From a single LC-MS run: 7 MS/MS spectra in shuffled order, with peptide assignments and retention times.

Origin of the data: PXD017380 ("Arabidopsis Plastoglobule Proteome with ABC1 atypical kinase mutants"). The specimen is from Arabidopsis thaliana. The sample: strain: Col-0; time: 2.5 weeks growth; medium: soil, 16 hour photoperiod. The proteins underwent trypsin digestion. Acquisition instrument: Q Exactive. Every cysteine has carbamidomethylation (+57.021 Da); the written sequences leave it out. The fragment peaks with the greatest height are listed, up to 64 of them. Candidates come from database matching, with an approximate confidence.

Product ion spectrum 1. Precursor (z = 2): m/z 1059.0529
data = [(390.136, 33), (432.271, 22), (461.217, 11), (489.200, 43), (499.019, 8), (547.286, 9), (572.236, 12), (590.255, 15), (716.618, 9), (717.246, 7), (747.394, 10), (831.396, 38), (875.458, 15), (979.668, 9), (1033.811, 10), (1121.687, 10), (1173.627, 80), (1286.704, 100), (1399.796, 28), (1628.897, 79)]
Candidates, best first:
* [+42.0106]-AM[+15.9949]EVTQLLINAQSIDGTVR	secure
Labelled peaks:
* 547.286 = y5
* 747.394 = y7
* 875.458 = y8
* 1173.627 = y11
* 1286.704 = y12
* 1399.796 = y13
* 1628.897 = y15
* 390.136 = b3
* 489.200 = b4
* 590.255 = b5
* 831.396 = b7
* 572.236 = b5-H2O
tR = 50.5 min

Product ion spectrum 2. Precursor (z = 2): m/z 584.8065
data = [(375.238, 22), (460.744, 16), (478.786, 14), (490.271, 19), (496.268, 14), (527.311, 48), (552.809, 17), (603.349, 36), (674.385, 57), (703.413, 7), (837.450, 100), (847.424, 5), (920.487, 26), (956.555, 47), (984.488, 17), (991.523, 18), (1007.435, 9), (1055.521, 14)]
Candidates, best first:
* IAM[+15.9949]YAIDSLR	secure
Labelled peaks:
* 375.238 = y3
* 490.271 = y4
* 603.349 = y5
* 674.385 = y6
* 837.450 = y7
* 984.488 = y8
* 1055.521 = y9
* 920.487 = y8-CH4SO
* 991.523 = y9-CH4SO
* 552.809 = p-CH4SO++
tR = 33.7 min

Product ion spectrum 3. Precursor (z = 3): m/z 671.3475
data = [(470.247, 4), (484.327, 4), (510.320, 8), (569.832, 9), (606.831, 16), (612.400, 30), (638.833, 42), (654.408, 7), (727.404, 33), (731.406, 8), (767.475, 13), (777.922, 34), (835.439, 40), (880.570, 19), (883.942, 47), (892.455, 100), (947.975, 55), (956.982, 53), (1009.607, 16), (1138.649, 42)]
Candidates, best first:
* VENDTDSLEELKELLHK	secure
Labelled peaks:
* 767.475 = y6
* 880.570 = y7
* 1009.607 = y8
* 1138.649 = y9
* 569.832 = y9++
* 727.404 = y12++
* 777.922 = y13++
* 835.439 = y14++
* 892.455 = y15++
* 956.982 = y16++
* 883.942 = y15-NH3++
* 947.975 = y16-H2O++
tR = 38.8 min

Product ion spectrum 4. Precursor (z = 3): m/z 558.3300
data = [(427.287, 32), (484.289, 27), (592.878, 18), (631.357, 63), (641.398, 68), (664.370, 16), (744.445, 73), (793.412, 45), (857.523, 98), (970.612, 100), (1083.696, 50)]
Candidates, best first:
* EYVPTIILIFHSIK	secure
Labelled peaks:
* 484.289 = y4
* 631.357 = y5
* 744.445 = y6
* 857.523 = y7
* 970.612 = y8
* 1083.696 = y9
* 592.878 = y10++
* 641.398 = y11++
tR = 45.4 min

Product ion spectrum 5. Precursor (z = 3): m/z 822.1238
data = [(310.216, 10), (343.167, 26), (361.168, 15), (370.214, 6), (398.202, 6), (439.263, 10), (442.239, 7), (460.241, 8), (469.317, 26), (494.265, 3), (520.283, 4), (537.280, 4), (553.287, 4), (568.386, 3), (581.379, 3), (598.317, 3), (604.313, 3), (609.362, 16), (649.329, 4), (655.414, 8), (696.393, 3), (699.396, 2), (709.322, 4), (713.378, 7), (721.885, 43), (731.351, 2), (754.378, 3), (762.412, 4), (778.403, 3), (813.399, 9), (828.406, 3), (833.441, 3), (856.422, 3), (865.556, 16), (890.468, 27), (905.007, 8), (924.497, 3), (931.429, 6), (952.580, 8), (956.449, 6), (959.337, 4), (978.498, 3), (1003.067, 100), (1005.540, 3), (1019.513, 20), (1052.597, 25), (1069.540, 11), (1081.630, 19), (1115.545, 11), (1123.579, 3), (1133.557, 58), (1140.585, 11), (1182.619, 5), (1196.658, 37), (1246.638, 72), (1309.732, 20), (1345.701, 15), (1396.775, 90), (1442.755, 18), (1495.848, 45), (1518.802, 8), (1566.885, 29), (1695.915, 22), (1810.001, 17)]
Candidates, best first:
* SSSVVPVLEAVSLDESPISVPKPK	secure
Labelled peaks:
* 469.317 = y4
* 568.386 = y5
* 655.414 = y6
* 865.556 = y8
* 952.580 = y9
* 1081.630 = y10
* 1196.658 = y11
* 1309.732 = y12
* 1396.775 = y13
* 1495.848 = y14
* 1566.885 = y15
* 1695.915 = y16
* 905.007 = y17++
* 1003.067 = y19++
* 1052.597 = y20++
* 361.168 = b4
* 460.241 = b5
* 343.167 = b4-H2O
* 310.216 = PVL internal
* 609.362 = PVLEAV internal
tR = 41.6 min

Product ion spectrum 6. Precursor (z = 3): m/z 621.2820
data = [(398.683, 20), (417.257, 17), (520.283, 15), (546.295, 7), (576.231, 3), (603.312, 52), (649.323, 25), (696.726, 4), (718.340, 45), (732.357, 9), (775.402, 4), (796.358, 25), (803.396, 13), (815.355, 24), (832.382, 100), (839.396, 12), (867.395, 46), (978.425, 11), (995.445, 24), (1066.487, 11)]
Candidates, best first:
* KYEVEM[+15.9949]AYNDGELER	secure
Labelled peaks:
* 546.295 = y4
* 603.312 = y5
* 718.340 = y6
* 832.382 = y7
* 995.445 = y8
* 1066.487 = y9
* 520.283 = b4
* 649.323 = b5
* 796.358 = b6
* 398.683 = b6++
* 867.395 = b7
* 815.355 = y7-NH3
* 978.425 = y8-NH3
* 732.357 = b6-CH4SO
* 803.396 = b7-CH4SO
* 839.396 = a7
tR = 29.7 min

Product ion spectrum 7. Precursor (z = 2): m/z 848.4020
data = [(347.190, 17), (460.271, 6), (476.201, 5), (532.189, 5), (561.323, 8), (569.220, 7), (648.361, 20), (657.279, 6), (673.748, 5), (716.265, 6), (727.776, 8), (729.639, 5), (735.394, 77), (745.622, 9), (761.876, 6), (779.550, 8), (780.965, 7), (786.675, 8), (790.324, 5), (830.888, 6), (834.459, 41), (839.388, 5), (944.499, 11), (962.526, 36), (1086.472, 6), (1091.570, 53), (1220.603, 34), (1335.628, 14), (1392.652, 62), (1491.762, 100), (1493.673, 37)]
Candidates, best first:
* TTTGDEEQVSSTLAEK	secure
Labelled peaks:
* 347.190 = y3
* 460.271 = y4
* 561.323 = y5
* 648.361 = y6
* 735.394 = y7
* 834.459 = y8
* 962.526 = y9
* 1091.570 = y10
* 1220.603 = y11
* 1335.628 = y12
* 1392.652 = y13
* 1493.673 = y14
* 476.201 = b5
* 944.499 = y9-H2O
* 716.265 = b7-H2O
* 839.388 = p-H2O++
tR = 29.1 min